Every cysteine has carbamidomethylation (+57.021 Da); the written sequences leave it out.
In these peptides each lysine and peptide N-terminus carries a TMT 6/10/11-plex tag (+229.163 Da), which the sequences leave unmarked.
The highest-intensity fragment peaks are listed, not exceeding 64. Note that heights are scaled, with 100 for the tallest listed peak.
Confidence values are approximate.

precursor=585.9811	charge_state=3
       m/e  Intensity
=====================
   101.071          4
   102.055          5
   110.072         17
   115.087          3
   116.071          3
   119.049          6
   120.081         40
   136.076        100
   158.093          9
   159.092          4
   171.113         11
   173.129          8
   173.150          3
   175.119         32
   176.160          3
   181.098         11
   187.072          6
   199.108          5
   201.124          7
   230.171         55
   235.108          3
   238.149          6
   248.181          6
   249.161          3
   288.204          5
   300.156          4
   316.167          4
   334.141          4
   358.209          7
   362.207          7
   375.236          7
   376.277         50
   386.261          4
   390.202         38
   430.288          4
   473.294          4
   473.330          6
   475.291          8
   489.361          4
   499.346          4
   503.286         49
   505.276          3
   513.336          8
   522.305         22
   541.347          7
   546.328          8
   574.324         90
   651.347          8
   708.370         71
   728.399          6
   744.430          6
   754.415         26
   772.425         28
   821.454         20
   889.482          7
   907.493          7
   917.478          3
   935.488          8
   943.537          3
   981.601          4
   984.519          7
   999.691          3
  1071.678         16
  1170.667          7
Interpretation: CLAPTYLGEFSLR
Certainty: 0.99
Modified residues: only the fixed ones | Formula: C77[13C]4H127N18[15N]O22S | Theoretical neutral mass: 1754.9228 Da | Error: -0.8 ppm | Intensity explained: 78% | Cleavages seen: 11 of 12 | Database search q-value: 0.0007 | From protein: Deoxyhypusine synthase (DHPS, P49366) | Position in protein: 142-154 | Taxon: Homo sapiens | Measured neutral mass: 1754.921 Da | Order not fixed by the main ion series: P4-T5
Identified fragments: {"y1 +R": 175.119, "y2 +L": 288.204, "y3 +S": 375.236, "y4 +F": 522.305, "y5 +E": 651.347, "y6 +G": 708.370, "y7 +L": 821.454, "y8 +Y": 984.519, "b1 +C": 390.202, "b2 +L": 503.286, "b3 +A": 574.324, "b5 +PT": 772.425, "b6 +Y": 935.488, "y1-NH3": 158.093, "y3-NH3": 358.209, "y4-NH3": 505.276, "b5-H2O": 754.415, "b6-H2O": 917.478, "a1": 362.207, "a2": 475.291, "a3": 546.328, "a5": 744.430, "a6": 907.493, "int(LG)": 171.113, "int(SL-CO)": 173.129, "int(PT-H2O)": 181.098, "int(GE)": 187.072, "int(PT)": 199.108, "int(SL)": 201.124, "int(FS)": 235.108, "int(LGE)": 300.156, "int(GEF)": 334.141, "Imm-E": 102.055, "Imm-F": 120.081, "Imm-Y": 136.076, "whole tag": 230.171}

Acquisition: The origin of the sample is Homo sapiens. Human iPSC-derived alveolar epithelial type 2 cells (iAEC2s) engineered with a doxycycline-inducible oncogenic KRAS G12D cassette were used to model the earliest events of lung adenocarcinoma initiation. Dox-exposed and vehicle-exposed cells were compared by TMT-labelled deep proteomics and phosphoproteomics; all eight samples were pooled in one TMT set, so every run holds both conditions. Experimental condition: strain: iPSC line with NKX2-1 GFP and SFTPC tdTomato reporters; material: iPSC-derived alveolar epithelial type 2 cells; genotype: doxycycline-inducible KRAS G12D in AAVS1; extract: whole proteome; tmt mix: doxycycline vs vehicle. The digestion used trypsin. Spectra from Q Exactive HF-X. These are deconvoluted peaks, so an ion of higher charge, the precursor included, can appear at its 1+ m/z.